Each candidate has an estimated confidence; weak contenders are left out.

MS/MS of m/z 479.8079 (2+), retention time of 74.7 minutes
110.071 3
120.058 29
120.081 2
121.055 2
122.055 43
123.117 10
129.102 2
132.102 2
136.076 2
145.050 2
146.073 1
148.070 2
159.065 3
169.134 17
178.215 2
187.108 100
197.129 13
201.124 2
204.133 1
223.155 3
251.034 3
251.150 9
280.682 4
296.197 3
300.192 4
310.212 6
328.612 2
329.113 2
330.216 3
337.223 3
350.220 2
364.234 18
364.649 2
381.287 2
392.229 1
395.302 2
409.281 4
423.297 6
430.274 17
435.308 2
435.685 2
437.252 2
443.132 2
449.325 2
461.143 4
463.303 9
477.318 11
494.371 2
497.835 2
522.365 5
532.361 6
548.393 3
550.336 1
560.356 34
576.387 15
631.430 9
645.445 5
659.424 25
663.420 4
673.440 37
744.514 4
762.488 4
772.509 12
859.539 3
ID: VPVLLHIPA (99%)
Chemical formula: C47H79N11O10 | Monoisotopic mass: 957.6011 Da | Mass error: +0.1 ppm | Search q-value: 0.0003 | Organism: Homo sapiens | Stretches of unproven order: P8-A9
Fragment assignments:
- 110.07: Imm-H
- 169.13: a2
- 187.11: y2
- 197.13: b2
- 223.16: internal-LH-CO
- 251.15: internal-LH
- 296.20: b3
- 300.19: y3
- 310.21: internal-PVL
- 330.22: b6++
- 364.23: internal-LLH
- 381.29: a4
- 409.28: b4
- 423.30: internal-PVLL
- 430.27: y8++
- 437.25: y4
- 463.30: internal-VLLH
- 477.32: internal-LLHI
- 494.37: a5
- 522.37: b5
- 550.34: y5
- 560.36: internal-PVLLH
- 631.43: a6
- 659.42: b6
- 663.42: y6
- 673.44: internal-PVLLHI
- 744.51: a7
- 762.49: y7
- 772.51: b7
- 859.54: y8

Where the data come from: Biological source: Homo sapiens. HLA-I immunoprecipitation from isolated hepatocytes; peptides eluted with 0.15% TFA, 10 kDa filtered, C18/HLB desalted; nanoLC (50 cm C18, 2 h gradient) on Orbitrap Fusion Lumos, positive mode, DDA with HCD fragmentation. Experimental condition: extract: HLA-I bound peptides (immunoprecipitation). Digestion enzyme: none used. Measured on Orbitrap Fusion Lumos (HCD).